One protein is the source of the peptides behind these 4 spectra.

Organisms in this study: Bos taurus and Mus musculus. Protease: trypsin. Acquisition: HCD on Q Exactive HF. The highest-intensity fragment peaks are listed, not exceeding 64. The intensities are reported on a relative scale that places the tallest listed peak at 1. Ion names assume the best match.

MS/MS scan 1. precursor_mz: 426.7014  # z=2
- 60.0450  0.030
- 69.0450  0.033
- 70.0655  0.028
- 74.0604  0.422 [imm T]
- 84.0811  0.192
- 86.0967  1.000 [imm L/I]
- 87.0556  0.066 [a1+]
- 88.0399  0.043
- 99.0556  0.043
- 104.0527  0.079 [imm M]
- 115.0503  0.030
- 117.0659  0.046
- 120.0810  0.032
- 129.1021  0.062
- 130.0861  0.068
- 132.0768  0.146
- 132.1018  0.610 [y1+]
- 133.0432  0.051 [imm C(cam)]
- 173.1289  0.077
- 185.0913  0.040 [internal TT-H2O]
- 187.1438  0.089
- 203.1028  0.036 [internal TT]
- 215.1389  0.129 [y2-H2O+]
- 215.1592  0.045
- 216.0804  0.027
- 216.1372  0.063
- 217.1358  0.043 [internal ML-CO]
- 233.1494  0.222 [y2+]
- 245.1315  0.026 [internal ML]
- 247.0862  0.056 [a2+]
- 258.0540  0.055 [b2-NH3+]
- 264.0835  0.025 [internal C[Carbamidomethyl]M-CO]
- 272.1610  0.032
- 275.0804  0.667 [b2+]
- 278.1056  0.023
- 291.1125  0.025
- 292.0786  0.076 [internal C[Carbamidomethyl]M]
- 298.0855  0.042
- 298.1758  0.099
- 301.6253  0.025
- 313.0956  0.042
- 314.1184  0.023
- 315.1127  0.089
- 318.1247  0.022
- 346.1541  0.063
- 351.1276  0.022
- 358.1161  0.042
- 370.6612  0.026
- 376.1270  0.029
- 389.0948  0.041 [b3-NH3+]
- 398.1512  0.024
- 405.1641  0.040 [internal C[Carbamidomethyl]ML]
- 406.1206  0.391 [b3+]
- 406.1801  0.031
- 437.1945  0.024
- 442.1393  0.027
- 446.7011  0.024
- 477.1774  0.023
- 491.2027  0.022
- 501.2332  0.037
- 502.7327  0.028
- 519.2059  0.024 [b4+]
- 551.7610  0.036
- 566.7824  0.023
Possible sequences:
#1 NC[Carbamidomethyl]MLTTL (confidence 0.95)

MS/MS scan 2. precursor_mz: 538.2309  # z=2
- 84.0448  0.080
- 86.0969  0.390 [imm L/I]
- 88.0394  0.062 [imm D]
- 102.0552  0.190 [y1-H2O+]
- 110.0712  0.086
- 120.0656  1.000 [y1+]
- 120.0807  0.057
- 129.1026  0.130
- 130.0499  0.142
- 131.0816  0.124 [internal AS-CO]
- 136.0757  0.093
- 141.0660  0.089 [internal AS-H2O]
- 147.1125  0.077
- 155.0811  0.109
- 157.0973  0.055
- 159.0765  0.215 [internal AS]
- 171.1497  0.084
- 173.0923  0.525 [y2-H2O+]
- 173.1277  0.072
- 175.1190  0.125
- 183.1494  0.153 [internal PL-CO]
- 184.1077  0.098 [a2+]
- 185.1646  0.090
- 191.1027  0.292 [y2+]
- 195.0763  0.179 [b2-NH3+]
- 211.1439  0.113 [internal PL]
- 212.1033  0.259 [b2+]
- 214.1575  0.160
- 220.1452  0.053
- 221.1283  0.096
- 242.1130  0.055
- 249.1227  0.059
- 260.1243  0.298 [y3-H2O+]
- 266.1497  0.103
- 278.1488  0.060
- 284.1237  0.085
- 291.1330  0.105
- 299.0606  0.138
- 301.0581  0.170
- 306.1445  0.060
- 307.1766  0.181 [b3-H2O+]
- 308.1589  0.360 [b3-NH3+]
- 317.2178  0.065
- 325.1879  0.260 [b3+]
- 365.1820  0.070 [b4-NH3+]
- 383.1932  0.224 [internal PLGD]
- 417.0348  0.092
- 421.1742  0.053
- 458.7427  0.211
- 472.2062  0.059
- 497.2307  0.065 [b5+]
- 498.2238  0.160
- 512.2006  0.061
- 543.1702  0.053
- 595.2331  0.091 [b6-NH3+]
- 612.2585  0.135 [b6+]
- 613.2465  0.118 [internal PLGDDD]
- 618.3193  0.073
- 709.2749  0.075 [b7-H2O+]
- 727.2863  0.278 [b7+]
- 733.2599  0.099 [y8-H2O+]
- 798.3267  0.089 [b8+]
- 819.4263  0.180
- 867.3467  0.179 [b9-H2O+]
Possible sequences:
#1 NPLGDDDASAT (confidence 0.99)

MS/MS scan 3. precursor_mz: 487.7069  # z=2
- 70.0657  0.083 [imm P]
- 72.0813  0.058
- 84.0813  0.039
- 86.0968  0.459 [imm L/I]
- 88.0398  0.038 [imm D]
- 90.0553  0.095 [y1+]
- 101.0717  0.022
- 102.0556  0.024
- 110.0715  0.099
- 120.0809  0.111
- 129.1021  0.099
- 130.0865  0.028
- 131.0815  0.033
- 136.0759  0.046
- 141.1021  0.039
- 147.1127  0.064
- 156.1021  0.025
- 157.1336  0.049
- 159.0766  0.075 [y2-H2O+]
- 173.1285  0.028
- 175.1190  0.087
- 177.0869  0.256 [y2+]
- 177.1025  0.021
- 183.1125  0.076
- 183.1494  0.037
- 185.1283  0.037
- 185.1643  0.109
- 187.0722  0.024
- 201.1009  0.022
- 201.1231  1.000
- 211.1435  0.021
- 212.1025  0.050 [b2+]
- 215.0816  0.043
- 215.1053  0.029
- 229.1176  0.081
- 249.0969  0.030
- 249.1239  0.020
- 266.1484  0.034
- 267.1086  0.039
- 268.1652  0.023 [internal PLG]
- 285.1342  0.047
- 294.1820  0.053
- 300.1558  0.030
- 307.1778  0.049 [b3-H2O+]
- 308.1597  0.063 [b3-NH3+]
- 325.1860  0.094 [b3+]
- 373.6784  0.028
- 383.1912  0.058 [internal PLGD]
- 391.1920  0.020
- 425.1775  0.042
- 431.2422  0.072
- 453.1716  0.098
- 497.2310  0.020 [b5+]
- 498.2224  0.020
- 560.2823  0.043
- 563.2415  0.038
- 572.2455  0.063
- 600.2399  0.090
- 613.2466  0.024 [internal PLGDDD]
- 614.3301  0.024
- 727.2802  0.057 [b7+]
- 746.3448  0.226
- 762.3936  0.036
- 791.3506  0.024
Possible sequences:
#1 NPLGDDDASA (confidence 0.99)

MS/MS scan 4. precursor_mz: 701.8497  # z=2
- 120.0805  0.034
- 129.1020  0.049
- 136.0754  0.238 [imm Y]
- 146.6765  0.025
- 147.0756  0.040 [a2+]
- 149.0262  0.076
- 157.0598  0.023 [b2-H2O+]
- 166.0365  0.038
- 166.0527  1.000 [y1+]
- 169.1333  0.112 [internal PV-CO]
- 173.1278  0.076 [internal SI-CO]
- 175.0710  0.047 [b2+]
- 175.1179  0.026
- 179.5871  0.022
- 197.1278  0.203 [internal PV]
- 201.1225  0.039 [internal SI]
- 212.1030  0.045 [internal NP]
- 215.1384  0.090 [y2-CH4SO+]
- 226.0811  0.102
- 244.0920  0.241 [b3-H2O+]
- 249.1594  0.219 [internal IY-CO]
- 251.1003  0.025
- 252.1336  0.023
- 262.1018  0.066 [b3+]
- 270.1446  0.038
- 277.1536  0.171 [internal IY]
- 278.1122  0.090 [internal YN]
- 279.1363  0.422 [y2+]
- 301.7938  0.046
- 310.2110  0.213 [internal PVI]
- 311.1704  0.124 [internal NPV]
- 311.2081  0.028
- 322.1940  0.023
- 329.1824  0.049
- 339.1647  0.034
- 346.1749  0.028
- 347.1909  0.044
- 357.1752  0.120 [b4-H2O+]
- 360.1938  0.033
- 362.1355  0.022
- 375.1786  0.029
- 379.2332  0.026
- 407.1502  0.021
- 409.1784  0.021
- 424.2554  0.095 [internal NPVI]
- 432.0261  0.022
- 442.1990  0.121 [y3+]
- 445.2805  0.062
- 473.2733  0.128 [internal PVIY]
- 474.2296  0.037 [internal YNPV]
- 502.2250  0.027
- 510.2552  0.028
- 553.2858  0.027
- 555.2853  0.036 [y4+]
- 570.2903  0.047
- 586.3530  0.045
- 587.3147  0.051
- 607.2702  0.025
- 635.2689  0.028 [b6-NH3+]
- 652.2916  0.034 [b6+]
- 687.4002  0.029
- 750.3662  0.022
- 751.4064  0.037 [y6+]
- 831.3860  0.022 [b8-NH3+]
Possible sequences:
#1 SSSIYNPVIYIM[Oxidation] (confidence 0.99)

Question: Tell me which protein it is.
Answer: Rhodopsin (Rho, P15409, Mus musculus).

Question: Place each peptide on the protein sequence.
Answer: SSSIYNPVIYIM (297-308), NCMLTTL (315-321), NPLGDDDASA (326-335), NPLGDDDASAT (326-336).

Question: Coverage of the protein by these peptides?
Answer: Covered: 30 of 348 residues = 9%.